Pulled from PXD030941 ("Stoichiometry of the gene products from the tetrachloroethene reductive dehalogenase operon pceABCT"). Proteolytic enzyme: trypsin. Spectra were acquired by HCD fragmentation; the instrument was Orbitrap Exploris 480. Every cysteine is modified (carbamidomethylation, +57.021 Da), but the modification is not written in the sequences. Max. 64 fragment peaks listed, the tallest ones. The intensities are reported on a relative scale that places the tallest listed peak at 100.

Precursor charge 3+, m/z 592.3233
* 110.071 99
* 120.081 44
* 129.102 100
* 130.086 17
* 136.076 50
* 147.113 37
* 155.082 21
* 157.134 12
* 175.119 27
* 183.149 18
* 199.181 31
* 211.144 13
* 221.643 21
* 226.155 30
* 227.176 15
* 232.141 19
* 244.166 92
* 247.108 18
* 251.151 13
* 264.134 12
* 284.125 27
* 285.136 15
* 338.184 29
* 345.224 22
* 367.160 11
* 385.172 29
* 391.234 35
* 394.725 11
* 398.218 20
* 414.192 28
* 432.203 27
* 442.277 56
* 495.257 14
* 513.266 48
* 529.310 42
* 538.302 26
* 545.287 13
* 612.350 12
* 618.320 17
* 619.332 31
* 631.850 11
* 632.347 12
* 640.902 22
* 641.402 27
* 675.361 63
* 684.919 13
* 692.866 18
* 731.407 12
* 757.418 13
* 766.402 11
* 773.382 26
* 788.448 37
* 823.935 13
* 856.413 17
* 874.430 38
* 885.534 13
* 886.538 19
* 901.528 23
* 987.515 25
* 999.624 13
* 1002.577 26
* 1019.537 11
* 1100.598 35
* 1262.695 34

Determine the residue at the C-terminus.
K = lysine.

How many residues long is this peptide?
15 residues long.

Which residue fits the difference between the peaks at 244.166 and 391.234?
Observed difference: 147.068. Matching residue: phenylalanine (F). Residue mass: 147.068.

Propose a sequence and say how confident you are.
KPGETPYTLLHFFPK (99%)

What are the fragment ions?
mz,ion
147.113,y1
244.166,y2
391.234,y3
538.302,y4
675.361,y5
338.184,y5^2
788.448,y6
394.725,y6^2
901.528,y7
1002.577,y8
1262.695,y10
631.850,y10^2
823.935,y14^2
226.155,b2
513.266,b5
773.382,b7
874.430,b8
987.515,b9
1100.598,b10
619.332,b11^2
692.866,b12^2
766.402,b13^2
129.102,y1-18
130.086,y1-17
495.257,b5-18
856.413,b8-18
155.082,internal-PG
199.181,internal-LL-28
227.176,internal-LL
251.151,internal-LH
284.125,internal-PGE
285.136,internal-HF
385.172,internal-PGET
398.218,internal-LHF
432.203,internal-HFF
545.287,internal-LHFF
110.071,imm(H)
120.081,imm(F)
136.076,imm(Y)
632.347,y10^2 iso1

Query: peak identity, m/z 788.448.
At m/z 788.448 the ion is y6, which denotes the last 6 residues (LHFFPK), charge 1+.

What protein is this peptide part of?
UvrABC system protein B (uvrB, A0A857DK87), residues 315 to 329.

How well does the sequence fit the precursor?
m/z calculated: 592.3224. Resulting error: +1.5 ppm.